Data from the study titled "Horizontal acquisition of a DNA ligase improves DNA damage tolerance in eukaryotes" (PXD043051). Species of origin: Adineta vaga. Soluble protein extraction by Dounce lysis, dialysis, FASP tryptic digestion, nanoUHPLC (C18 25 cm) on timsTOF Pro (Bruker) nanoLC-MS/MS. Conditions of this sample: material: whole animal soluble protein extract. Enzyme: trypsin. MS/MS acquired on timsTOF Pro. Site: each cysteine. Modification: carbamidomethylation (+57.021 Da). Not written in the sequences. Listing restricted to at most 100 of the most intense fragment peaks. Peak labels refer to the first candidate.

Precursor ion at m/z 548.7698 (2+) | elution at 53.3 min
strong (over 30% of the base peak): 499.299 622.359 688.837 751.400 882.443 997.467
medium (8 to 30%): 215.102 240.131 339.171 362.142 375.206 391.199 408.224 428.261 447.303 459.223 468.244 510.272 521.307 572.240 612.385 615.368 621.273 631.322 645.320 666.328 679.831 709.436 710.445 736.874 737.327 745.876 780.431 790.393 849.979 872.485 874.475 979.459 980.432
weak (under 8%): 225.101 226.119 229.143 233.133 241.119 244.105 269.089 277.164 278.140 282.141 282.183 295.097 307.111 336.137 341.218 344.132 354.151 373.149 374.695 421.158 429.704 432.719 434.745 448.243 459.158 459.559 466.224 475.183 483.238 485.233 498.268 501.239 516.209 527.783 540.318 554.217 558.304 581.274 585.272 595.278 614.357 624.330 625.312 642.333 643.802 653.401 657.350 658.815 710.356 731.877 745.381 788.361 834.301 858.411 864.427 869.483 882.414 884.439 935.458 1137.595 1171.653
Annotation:
408.224	y3+
521.307	y4+
622.359	y5+
751.400	y6+
882.443	y7+
997.467	y8+
215.102	b2+
475.183	b4+
391.199	y3-NH3+
864.427	y7-H2O+
432.719	y7-H2O++
979.459	y8-H2O+
980.432	y8-NH3+
375.206	IFN internal
Assignment: VDMETIFNK - confident, 99%
Formula: C48H77N11O16S | Calculated mass: 1095.5270 Da | Precursor mass error: -1.8 ppm | Bond coverage: 6 of 8 | Observed mass: 1095.525 Da